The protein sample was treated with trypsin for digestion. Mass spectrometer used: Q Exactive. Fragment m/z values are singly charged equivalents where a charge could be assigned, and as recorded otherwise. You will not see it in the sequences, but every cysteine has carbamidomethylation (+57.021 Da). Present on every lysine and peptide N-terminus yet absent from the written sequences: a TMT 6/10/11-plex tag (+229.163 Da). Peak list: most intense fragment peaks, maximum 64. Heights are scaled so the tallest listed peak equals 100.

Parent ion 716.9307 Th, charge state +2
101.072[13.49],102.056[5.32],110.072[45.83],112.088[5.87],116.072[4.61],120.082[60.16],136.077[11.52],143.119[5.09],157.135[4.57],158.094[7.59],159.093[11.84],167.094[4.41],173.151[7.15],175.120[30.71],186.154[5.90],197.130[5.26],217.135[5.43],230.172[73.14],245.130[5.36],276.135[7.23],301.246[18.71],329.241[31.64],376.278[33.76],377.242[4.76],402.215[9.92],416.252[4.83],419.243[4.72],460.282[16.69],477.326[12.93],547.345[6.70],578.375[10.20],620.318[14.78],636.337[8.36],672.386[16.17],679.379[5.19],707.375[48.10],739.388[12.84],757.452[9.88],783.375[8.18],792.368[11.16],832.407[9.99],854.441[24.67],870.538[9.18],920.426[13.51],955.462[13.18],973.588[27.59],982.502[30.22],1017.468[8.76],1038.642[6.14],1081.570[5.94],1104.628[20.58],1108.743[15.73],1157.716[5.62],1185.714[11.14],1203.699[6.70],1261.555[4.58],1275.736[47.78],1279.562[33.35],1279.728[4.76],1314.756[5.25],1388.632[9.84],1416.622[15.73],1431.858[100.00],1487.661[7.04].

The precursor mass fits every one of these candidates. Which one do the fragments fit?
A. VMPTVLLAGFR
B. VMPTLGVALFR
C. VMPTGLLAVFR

Candidate A.

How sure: 0.99
Peak labels:
m/z 112.09: imm. R-NH3
m/z 120.08: imm. F
m/z 158.09: y1-NH3
m/z 175.12: y1
m/z 230.17: intact tag
m/z 276.14: AGF internal
m/z 301.25: a1
m/z 329.24: b1
m/z 460.28: b2
m/z 757.45: b5
m/z 870.54: b6
m/z 973.59: y9
m/z 1104.63: y10